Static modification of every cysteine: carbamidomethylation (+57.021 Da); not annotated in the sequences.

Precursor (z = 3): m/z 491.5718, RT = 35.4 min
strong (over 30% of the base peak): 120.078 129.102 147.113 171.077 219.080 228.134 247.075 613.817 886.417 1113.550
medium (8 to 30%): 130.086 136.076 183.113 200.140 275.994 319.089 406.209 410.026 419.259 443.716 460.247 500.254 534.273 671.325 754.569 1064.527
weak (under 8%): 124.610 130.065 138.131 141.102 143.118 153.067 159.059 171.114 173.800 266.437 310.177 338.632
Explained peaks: y1-H2O (129.102); y1-NH3 (130.086); y1 (147.113); internal LN-CO (200.140); a2 (219.080); internal LN (228.134); b2 (247.075); y3 (406.209); y7++ (443.716); y8++ (500.254); y4 (534.273); y10++ (613.817); y5 (671.325); y7 (886.417); y9 (1113.550)
Best hit: DMLNISQHQCVK, 99%
Mods: only the fixed ones; Formula: C60H101N19O20S2; Theoretical neutral mass: 1471.6912 Da; Error: +1.6 ppm; Bond coverage: 8 of 11; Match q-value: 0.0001; Source protein: Merozoite surface protein 1 (MSP1, Q8I0U8); Residues: 1604-1615; Taxon: Plasmodium falciparum; Observed mass: 1471.694 Da; Residues the ladder does not order: D1-M2, S6-Q7, C10-V11

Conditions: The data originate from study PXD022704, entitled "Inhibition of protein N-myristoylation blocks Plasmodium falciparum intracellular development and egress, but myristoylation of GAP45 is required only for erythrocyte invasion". The sample was prepared from Plasmodium falciparum 3D7. Sample details: strain: 3D7; material: schizont-stage parasites (saponin-lysed infected erythrocytes); treatment: vehicle (DMSO); time: 11 hours labelling, 34 to 45 hours post-invasion; medium: RPMI 1640 with Albumax II; extract: YnMyr-labelled proteins, neutravidin enriched. The protease used was trypsin. Instrument of acquisition: Q Exactive.